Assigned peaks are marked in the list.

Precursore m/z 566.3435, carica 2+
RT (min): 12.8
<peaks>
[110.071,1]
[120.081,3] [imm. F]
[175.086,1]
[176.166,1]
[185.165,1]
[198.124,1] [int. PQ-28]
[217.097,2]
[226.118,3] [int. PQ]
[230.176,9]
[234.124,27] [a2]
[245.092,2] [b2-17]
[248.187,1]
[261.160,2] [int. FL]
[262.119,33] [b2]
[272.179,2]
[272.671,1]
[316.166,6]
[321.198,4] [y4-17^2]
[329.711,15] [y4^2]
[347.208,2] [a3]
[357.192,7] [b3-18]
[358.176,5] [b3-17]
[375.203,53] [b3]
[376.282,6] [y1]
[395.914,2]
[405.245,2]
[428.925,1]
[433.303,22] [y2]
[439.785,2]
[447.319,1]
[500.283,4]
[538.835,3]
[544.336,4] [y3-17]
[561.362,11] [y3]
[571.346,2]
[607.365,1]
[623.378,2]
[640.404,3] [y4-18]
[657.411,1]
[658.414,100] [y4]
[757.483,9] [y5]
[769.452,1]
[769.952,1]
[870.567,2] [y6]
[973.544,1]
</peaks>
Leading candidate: NFLVPQGK[TMT6plex]
P(correct): 0.99
Elemental formula: C50[13C]4H87N12[15N]O13 | Theoretical neutral mass: 1130.6651 Da | Precursor error: +6.5 ppm | Bond coverage: 6 of 7 | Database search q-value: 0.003 | Protein match: Large ribosomal subunit protein bL9 (rplI, P0A7R3) | Residues: 28-35 | Neutral mass: 1130.672 Da | Order not shown by the fragments: N1-F2

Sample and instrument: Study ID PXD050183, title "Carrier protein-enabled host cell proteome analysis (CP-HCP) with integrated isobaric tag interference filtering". The sample is from Escherichia coli. Sample conditions: strain: DH5-alpha; material: cell lysate digest; medium: LB broth. The digestion used trypsin. The fragmentation method was HCD, and the measurements were made on Orbitrap Fusion.